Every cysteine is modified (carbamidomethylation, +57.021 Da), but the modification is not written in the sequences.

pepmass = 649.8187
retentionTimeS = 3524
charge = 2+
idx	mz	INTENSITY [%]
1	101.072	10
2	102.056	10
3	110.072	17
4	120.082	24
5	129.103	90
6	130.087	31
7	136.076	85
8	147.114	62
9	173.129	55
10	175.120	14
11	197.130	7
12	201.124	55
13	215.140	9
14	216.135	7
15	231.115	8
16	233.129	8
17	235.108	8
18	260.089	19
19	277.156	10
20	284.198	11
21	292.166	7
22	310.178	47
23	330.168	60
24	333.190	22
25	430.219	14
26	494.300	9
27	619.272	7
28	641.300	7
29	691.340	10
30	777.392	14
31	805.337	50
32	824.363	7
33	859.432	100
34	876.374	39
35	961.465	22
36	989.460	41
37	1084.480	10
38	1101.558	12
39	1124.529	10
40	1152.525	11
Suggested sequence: RMEMAADALYK - firm, 99%
PTMs: none; Elemental formula: C55H91N15O17S2; Explained intensity: 51%; Backbone bonds with an ion: 5 of 10; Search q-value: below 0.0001; Protein match: Pyruvate dehydrogenase E1 component subunit alpha (PDA1, Q5A0Z9); Organism: Candida albicans; Residues whose order the peaks leave open: R1-A5, A6-D7
Matched peaks:
102.056 immonium E
129.103 y1-H2O
130.087 y1-NH3
136.076 immonium Y
147.114 y1
292.166 y2-H2O
310.178 y2
494.300 y4
619.272 b5
641.300 parent-NH3²⁺
805.337 b7
876.374 b8
961.465 a9
989.460 b9
1124.529 a10
1152.525 b10

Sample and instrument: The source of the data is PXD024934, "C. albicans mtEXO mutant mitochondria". This one is from Candida albicans. Conditions of this sample: material: isolated mitochondria; extract: FASP trypsin digest. The digestion used trypsin. Which instrument and fragmentation? LTQ Orbitrap Elite and HCD.